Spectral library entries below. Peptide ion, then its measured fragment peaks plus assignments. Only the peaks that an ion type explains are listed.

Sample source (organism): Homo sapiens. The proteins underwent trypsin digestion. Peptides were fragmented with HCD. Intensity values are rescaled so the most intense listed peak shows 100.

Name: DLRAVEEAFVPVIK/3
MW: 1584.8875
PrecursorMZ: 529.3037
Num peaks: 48
102.0554 21 immonium E
120.0810 45 immonium F
129.1022 4 y1-H2O
130.0860 3 y1-NH3
143.1178 4 int AV-CO
147.1128 8 y1
169.1336 9 int VP-CO
171.1123 3 int AV
191.1183 6 int AF-CO
197.1286 26 int VP
201.1233 12 a2
219.1132 6 int AF
219.1488 11 int FV-CO
228.6632 9 y4^2
229.1182 3 b2
231.0966 2 int EE-CO
241.0820 7 int EE-H2O
242.1852 3 y2-H2O
247.1449 5 int FV
259.0922 6 int EE
260.1969 23 y2
278.1942 2 y5^2
296.1964 4 int VPV
310.2126 13 int PVI
342.6868 3 b6^2
359.2638 4 y3
385.2173 6 b3
407.2080 4 b7^2
409.2783 4 int VPVI
428.2618 2 a4
440.2975 3 int LRAV
442.7285 1 b8^2
456.2569 11 b4
456.3174 100 y4
527.3286 8 a5
555.3204 22 b5
555.3851 20 y5
684.3666 36 b6
702.4551 39 y6
773.4914 16 y7
785.4166 7 a7
813.4101 48 b7
856.4552 5 a8
866.4294 3 b8-H2O
884.4446 26 b8
902.5332 7 y8
1031.5170 15 b9
1130.5914 3 b10
Reliability: near certain

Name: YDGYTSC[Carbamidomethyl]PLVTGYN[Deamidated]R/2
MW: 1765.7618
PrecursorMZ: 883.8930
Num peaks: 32
133.0439 10 immonium C(cam)
136.0766 61 immonium Y
173.1295 4 int VT-CO
175.1201 29 y1
193.0983 10 int GY-CO
201.1249 4 int VT
221.0941 6 int GY
247.1100 3 int YT-H2O
248.0716 4 int SC[Carbamidomethyl]
251.1047 9 a2
265.1201 5 int YT
279.0994 25 b2
290.1478 6 y2
304.1310 4 int GYT-H2O
308.1262 5 a3
322.1413 7 int GYT
336.1210 46 b3
437.1703 6 int DGYT
471.1924 23 a4
499.1862 4 b4
510.2357 20 y4
540.7648 3 y9^2
582.2222 5 b5-H2O
600.2328 4 b5
611.2821 56 y5
669.2567 4 b6-H2O
710.3522 18 y6
823.4399 6 y7
920.4891 100 y8
1080.5210 26 y9
1167.5533 38 y10
1268.6025 33 y11
Reliability: near certain

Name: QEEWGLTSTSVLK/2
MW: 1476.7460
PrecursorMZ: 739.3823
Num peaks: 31
101.0716 16 a1
102.0555 19 immonium E
129.1024 32 y1-H2O
130.0865 26 y1-NH3
143.1177 15 int GL-CO
147.1129 43 y1
159.0918 77 immonium W
171.1126 19 int GL
197.1273 11 int LT-H2O
213.1590 7 int VL
215.1387 11 int LT
230.1137 19 a2
240.0977 33 b2-H2O
241.0816 33 b2-NH3
258.1078 40 b2
260.1970 31 y2
359.2638 8 y3
369.1398 28 b3-H2O
370.1244 15 b3-NH3
387.1511 32 b3
446.2982 12 y4
547.3437 10 y5
556.1996 17 b4-NH3
613.2225 23 b5-NH3
634.3801 29 y6
730.3760 93 precursor-H2O^2
735.4246 66 y7
848.5090 21 y8
905.5303 100 y9
1091.6141 36 y10
1220.6552 28 y11
Reliability: near certain

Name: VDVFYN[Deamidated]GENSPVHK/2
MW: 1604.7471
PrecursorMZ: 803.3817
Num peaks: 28
110.0717 17 immonium H
120.0813 72 immonium F
129.1027 100 y1-H2O
130.0865 16 y1-NH3
136.0762 39 immonium Y
147.1134 27 y1
187.1086 7 a2
215.1033 49 b2
219.1492 21 int VF-CO
247.1447 15 int VF
283.1441 21 int FY-CO
284.1721 23 y2
311.1388 6 int FY
314.1716 92 b3
362.1714 18 int DVF
433.2457 7 a4
461.2400 9 b4
480.2936 26 y4
525.2322 8 int DVFY
573.2659 20 y10^2
646.8008 5 y11^2
681.3720 6 y6
867.4302 37 y8
964.4423 6 y9-H2O
982.4622 80 y9
1127.5078 7 y10-H2O
1145.5287 58 y10
1292.5992 22 y11
Reliability: near certain

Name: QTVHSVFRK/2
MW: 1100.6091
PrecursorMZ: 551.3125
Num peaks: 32
101.0716 7 a1
110.0718 67 immonium H
120.0812 42 immonium F
129.1026 42 y1-H2O
130.0866 15 y1-NH3
147.1131 34 y1
202.1188 8 a2
209.1400 6 int VH-CO
212.1033 35 b2-H2O
213.0874 7 b2-NH3
225.0985 6 int HS
230.1138 16 b2
237.1351 9 int VH
303.2143 7 y2
311.1715 16 b3-H2O
378.2198 17 y6-H2O^2
387.2253 39 y6^2
436.7591 10 y7^2
449.2141 17 b4-NH3
450.2823 12 y3
469.2540 15 b8-H2O^2
469.7473 20 b8-NH3^2
478.2593 39 b8^2
536.2467 7 b5-NH3
542.3074 58 precursor-H2O^2
542.8001 69 precursor-NH3^2
549.3516 22 y4
619.3580 10 y5-NH3
636.3837 100 y5
756.4163 6 y6-NH3
773.4425 76 y6
872.5108 38 y7
Reliability: near certain

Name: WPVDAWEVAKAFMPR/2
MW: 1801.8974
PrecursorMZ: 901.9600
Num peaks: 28
120.0811 9 immonium F
159.0923 34 immonium W
175.1192 34 y1
255.1456 8 y2-NH3
256.1446 10 a2
272.1705 17 y2
284.1381 17 b2
312.1544 14 int PVD
383.2017 44 b3
498.2350 14 b4
541.2772 16 a5
550.2800 17 y4
569.2737 22 b5
621.3184 42 y5
698.3109 13 int PVDAWE
749.4210 35 y6
755.3568 12 b6
760.3984 18 y13^2
808.9188 81 y14^2
809.4195 100 y14^2 M+1
820.4496 83 y7
893.4462 94 precursor-NH3^2
919.5211 38 y8
1048.5673 67 y9
1234.6272 89 y10
1305.6714 52 y11
1420.7089 54 y12
1519.7653 39 y13
Reliability: near certain